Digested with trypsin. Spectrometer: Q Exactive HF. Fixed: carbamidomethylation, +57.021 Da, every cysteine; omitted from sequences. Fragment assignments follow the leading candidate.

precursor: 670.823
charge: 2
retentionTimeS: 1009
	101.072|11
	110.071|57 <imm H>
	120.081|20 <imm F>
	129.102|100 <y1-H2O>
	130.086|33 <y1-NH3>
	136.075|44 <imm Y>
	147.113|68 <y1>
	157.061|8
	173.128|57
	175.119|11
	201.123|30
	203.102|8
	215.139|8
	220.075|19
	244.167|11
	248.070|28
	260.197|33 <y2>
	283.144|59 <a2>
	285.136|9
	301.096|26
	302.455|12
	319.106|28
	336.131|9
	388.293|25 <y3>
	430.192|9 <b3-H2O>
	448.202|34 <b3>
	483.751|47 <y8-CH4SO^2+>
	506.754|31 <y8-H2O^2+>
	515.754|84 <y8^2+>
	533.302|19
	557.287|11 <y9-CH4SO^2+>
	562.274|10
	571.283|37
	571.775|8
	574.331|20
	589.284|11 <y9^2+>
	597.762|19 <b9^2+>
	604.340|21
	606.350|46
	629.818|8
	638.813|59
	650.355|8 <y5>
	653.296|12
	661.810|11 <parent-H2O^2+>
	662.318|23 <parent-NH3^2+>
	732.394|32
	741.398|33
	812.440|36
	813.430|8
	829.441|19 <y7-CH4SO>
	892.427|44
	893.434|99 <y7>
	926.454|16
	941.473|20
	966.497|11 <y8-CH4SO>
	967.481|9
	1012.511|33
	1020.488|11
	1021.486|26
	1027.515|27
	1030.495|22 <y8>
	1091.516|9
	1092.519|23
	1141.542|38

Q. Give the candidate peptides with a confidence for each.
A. YFHNEM(ox)DKLK
Assignment confidence: 0.90
Close rivals: none close
Probably mixed in: CSAQCGTGIQTR, charge 2, m/z 669.80; its peaks: 175.119 = y1, 248.070 = b2, 319.106 = b3, 574.331 = y5, 732.394 = y7, 892.427 = y8, 1020.488 = y9